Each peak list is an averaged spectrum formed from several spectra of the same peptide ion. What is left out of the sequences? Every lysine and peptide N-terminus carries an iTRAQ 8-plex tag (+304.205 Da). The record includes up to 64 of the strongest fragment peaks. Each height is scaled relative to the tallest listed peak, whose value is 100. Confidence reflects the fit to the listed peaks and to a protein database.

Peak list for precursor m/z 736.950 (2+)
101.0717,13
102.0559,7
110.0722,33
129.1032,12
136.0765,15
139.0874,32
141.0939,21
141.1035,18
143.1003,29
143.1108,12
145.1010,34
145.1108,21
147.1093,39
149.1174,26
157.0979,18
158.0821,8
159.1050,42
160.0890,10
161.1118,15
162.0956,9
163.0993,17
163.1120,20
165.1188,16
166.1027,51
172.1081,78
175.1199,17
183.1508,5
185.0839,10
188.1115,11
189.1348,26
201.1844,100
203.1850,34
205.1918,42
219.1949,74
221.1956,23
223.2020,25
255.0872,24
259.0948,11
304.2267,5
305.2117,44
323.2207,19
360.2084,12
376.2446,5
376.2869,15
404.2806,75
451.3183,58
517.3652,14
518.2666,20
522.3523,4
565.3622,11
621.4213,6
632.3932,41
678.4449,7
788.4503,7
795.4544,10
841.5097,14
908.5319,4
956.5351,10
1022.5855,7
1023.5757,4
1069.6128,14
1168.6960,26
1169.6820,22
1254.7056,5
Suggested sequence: VIN(+0.98)YLNK, 99%
Modified residues: deamidation on N3
Formula: C54[13C]14H113N15[15N]2O18
Calculated monoisotopic mass: 1471.8860 Da
Bond coverage: 6 of 6
Order taken from the database: none
Peak identities:
451.3183	y_1
565.3622	y_2
678.4449	y_3
841.5097	y_4
956.5351	y_5
1069.6128	y_6
404.2806	b_1
517.3652	b_2
632.3932	b_3
795.4544	b_4
908.5319	b_5
1022.5855	b_6
376.2869	a_1
136.0765	imm Y
305.2117	whole tag
1023.5757	b_6 isotope

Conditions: The sample comes from Escherichia coli. The method of fragmentation was HCD.